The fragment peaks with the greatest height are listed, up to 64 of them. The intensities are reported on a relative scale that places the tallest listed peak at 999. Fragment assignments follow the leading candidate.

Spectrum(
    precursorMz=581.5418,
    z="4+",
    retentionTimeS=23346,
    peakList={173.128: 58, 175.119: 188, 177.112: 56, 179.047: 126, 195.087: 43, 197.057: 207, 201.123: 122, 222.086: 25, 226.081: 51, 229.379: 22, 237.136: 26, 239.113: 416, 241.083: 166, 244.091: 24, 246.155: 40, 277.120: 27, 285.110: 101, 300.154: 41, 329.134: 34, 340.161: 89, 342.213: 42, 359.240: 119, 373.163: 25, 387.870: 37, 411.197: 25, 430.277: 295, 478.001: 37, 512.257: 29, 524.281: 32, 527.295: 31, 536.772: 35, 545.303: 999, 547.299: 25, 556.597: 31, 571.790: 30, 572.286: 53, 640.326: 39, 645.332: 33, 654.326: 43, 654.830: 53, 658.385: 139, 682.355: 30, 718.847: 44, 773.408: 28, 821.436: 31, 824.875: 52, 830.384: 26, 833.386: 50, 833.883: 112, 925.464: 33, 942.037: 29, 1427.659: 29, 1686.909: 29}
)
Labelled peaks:
m/z 175.119: y1 +R
m/z 246.155: y2 +A
m/z 359.240: y3 +L
m/z 430.277: y4 +A
m/z 545.303: y5 +D
m/z 658.385: y6 +I
m/z 773.408: y7 +D
m/z 239.113: b2 +TH
m/z 340.161: b3 +T
m/z 411.197: b4 +A
m/z 524.281: b5 +L
m/z 654.326: b13(2+)
m/z 718.847: b14(2+) +E
m/z 833.386: b16(2+) +ND
m/z 342.213: y3-NH3
m/z 527.295: y5-H2O
m/z 571.790: b12-H2O(2+)
m/z 824.875: b16-NH3(2+)
m/z 173.128: int LS-CO
m/z 201.123: int LS
m/z 226.081: int EN-H2O
m/z 244.091: int EN
m/z 277.120: int FE
m/z 300.154: int IDA
m/z 654.830: b13(2+) iso1
Likeliest peptide: THTALSGVAHNAFENDIDALAR
P(correct): 99%
Close rivals: none
Theoretical neutral mass: 2322.1353 Da
Intensity explained: 67%
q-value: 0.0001
Residues the ladder does not order: T1-H2, S6-F13

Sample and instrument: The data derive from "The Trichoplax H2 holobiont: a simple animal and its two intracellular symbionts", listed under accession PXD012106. Sample origin: Trichoplax sp. H2. Experimental condition: material: whole animals. Digestion was done with trypsin. Instrument: Q Exactive, HCD.